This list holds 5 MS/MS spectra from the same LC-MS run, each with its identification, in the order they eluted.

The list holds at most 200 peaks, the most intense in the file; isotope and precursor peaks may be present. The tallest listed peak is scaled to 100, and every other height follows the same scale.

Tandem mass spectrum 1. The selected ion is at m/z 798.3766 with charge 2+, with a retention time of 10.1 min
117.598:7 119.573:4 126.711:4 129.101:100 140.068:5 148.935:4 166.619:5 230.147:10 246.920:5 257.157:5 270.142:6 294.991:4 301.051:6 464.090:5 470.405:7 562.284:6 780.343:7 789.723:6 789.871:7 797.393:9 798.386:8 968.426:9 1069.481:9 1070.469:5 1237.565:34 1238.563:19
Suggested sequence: ETKPATSTMSGTEQK (highly likely)
Fragment matches: 562.284 -> y5, 780.343 -> y7, 968.426 -> y9, 1069.481 -> y10, 1237.565 -> y12, 129.101 -> y1-H2O, 257.157 -> y2-H2O, 789.871 -> prec-NH3++, 270.142 -> internal PAT, 1238.563 -> y12 M+1

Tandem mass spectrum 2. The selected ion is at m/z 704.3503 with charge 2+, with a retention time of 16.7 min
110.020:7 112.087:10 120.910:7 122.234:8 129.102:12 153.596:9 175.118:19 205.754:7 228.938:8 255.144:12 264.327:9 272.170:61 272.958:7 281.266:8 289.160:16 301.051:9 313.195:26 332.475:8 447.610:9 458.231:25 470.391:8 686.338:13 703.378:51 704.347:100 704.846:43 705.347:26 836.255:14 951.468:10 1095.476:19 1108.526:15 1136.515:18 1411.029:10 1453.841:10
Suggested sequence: GVRPPAEQDGEPR (highly likely)
Fragment matches: 175.118 -> y1, 272.170 -> y2, 458.231 -> y4, 1095.476 -> y10, 313.195 -> b3, 1136.515 -> b11, 255.144 -> y2-NH3, 129.102 -> a2, 1108.526 -> a11, 704.347 -> prec++, 112.087 -> imm(R-NH3), 704.846 -> prec++ M+1, 705.347 -> prec++ M+2

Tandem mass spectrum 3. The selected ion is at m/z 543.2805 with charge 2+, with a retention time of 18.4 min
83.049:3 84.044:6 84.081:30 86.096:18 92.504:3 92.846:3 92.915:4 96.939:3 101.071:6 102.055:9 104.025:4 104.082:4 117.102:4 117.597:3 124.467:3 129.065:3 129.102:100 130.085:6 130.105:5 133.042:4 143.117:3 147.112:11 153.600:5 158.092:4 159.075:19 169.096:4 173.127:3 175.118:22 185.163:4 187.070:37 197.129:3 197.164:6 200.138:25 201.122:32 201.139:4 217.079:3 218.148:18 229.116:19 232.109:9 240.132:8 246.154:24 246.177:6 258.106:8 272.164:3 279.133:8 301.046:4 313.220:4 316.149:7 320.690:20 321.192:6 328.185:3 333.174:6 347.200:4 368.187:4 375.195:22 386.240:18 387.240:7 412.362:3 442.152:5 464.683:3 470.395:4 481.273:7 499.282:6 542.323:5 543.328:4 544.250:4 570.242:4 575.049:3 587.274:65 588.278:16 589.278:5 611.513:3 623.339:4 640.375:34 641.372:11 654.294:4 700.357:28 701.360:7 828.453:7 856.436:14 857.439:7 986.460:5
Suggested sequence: DAAKLPDEAR (almost certain)
Fragment matches: 175.118 -> y1, 246.154 -> y2, 375.195 -> y3, 587.274 -> y5, 700.357 -> y6, 828.453 -> y7, 187.070 -> b2, 258.106 -> b3, 499.282 -> b5, 158.092 -> y1-NH3, 570.242 -> y5-NH3, 368.187 -> b4-H2O, 481.273 -> b5-H2O, 159.075 -> a2, 313.220 -> internal AKL, 84.044 -> imm(E-H2O), 84.081 -> imm(K-NH3), 86.096 -> imm(L/I), 102.055 -> imm(E), 588.278 -> y5 M+1, 589.278 -> y5 M+2, 701.360 -> y6 M+1

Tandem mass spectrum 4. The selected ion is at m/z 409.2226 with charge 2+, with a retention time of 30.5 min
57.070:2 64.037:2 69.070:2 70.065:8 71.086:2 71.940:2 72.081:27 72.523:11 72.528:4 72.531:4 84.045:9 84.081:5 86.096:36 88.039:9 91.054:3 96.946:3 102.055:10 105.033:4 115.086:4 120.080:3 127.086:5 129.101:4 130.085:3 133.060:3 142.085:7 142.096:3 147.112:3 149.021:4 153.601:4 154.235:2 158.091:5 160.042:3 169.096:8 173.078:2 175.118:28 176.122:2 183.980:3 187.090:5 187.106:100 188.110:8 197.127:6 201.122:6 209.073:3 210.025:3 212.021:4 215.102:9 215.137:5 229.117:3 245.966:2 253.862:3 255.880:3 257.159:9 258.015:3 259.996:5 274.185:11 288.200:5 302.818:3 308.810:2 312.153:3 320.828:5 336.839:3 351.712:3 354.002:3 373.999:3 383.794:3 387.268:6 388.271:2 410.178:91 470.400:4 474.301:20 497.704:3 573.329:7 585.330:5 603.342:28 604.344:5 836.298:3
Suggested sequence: DVESIVR (almost certain)
Fragment matches: 175.118 -> y1, 274.185 -> y2, 387.268 -> y3, 474.301 -> y4, 603.342 -> y5, 351.712 -> y6++, 215.102 -> b2, 158.091 -> y1-NH3, 257.159 -> y2-NH3, 585.330 -> y5-H2O, 88.039 -> a1, 187.106 -> a2, 201.122 -> internal SI, 229.117 -> internal VE, 72.081 -> imm(V), 84.045 -> imm(E-H2O), 86.096 -> imm(L/I), 102.055 -> imm(E), 176.122 -> y1 M+1, 188.110 -> a2 M+1, 388.271 -> y3 M+1, 604.344 -> y5 M+1

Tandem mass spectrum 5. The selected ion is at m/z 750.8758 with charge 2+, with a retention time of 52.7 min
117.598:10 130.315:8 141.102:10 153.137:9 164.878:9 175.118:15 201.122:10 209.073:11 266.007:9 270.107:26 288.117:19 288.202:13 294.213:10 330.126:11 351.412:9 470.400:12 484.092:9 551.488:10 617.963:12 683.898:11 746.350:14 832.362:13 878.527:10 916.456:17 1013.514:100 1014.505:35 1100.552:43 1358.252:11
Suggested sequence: ATDLSPAVEAEEIR (highly likely)
Fragment matches: 175.118 -> y1, 288.202 -> y2, 746.350 -> y6, 916.456 -> y8, 1013.514 -> y9, 1100.552 -> y10, 288.117 -> b3, 270.107 -> b3-H2O, 201.122 -> internal LS, 330.126 -> internal EAE

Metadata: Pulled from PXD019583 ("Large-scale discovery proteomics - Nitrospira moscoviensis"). The specimen is from Nitrospira moscoviensis. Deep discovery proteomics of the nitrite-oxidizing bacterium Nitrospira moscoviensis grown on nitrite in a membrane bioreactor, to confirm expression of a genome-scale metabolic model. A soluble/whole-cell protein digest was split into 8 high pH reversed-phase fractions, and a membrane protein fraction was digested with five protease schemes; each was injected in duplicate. Sample details: run type: fraction series; strain: M-1; genome: NZ_CP011801.1; material: cells; medium: NOB mineral salts medium with nitrite; setting: membrane bioreactor, steady state; extract: soluble protein fraction, high pH reversed-phase fractionated; fraction: high pH fraction 1. Digestion of the proteins employed trypsin. Run on Q Exactive.